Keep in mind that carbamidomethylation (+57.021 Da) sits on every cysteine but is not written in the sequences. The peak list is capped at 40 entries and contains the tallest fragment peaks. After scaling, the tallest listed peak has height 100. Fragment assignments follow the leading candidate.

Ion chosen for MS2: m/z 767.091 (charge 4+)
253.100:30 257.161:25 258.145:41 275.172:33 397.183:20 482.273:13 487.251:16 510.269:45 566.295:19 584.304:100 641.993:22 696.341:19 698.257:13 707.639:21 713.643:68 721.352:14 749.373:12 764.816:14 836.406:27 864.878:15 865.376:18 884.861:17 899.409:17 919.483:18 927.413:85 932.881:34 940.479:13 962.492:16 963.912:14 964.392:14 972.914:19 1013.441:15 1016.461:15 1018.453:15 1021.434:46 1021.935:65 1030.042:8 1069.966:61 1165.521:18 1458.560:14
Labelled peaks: 275.17 (y2 +QK), 487.25 (y4 +PD), 584.30 (y5 +P), 1018.45 (y8 +HCH), 1165.52 (y9 +F), 864.88 (y14++), 972.91 (y16++ +SE), 1021.43 (y17++ +P), 1069.97 (y18++ +P), 713.64 (y18+++), 397.18 (b4), 510.27 (b5 +I), 696.34 (b6 +W), 927.41 (b8 +AC), 257.16 (y2-H2O), 258.15 (y2-NH3), 566.30 (y5-H2O), 963.91 (y16-H2O++), 964.39 (y16-NH3++), 749.37 (b7-H2O), 482.27 (a5), 865.38 (y14++ isotope), 1021.94 (y17++ isotope)
What it could be:
1) TTGHIWACPPSEGDDYIFHCHPPDQK (firm)
Mods: only the fixed ones; Theoretical neutral mass: 3064.3232 Da; Matched intensity: 72%; Organism: Homo sapiens; Order taken from the database: T1-H4, A7-C8, S11-E12, G13-I17, H19-H21, P23-D24, Q25-K26

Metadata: This sample is of Homo sapiens origin. Sample conditions: strain: LoVo. Method used for fragmentation: HCD.